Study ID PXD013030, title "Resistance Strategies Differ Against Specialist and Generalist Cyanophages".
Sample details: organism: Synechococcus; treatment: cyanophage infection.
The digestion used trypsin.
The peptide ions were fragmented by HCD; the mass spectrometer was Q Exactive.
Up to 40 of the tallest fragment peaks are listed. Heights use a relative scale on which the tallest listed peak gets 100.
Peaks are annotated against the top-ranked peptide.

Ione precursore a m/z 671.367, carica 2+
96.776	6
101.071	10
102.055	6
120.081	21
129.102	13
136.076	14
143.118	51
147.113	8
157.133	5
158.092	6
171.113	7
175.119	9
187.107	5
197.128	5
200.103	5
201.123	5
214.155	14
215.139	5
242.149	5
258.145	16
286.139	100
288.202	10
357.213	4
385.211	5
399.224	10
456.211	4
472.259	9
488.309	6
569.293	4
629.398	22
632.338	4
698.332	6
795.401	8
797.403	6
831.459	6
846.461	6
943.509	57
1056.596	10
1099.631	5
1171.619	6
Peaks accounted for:
| m/z | ion |
|---|---|
| 147.113 | y1 |
| 488.309 | y4 |
| 846.461 | y8 |
| 943.509 | y9 |
| 472.259 | y9^2 |
| 1056.596 | y10 |
| 1171.619 | y11 |
| 171.113 | b1 |
| 286.139 | b2 |
| 399.224 | b3 |
| 129.102 | y1-H2O |
| 357.213 | y3-H2O |
| 143.118 | a1 |
| 258.145 | a2 |
| 385.211 | int GVDI |
| 456.211 | int PSGVD |
| 569.293 | int PSGVDI |
| 102.055 | immonium E |
Hits: {"[Carbamidomethyl]-LDLPSGVDIEVK": "85%", "none of these": "15%"}
PTMs: carbamidomethylation on the N-terminus | Molecular formula: C59H100N14O21 | Monoisotopic mass: 1340.7187 Da | Explained intensity: 64% | Bond coverage: 6 of 11 | Residues whose order the peaks leave open: S5-D8, I9-V11